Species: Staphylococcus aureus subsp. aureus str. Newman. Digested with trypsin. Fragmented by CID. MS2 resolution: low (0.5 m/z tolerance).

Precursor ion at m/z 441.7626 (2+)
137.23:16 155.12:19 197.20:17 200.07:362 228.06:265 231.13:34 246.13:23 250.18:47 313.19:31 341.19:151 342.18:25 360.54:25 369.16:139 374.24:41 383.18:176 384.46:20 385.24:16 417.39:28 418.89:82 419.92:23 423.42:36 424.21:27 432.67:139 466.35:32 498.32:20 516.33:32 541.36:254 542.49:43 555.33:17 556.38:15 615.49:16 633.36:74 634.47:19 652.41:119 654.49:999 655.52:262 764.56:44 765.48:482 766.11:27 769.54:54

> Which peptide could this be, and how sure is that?
IK[Label:13C(6)15N(2)]ESWLV (99%)

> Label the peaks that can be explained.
{"y2": 231.13, "b2": 250.18, "b6++": 383.18, "y3": 417.39, "p-H2O++": 432.67, "b4": 466.35, "y5": 633.36, "b5": 652.41, "b6": 765.48, "y6": 769.54}

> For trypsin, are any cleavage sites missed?
Count: 0.

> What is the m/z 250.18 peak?
Assignment for m/z 250.18: b2, i.e. the first 2 residues (IK), charge 1+.

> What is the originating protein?
Orotidine 5'-phosphate decarboxylase (pyrF, A6QGA5), residues 224 to 230.

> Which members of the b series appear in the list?
b2, b4, b5 and b6.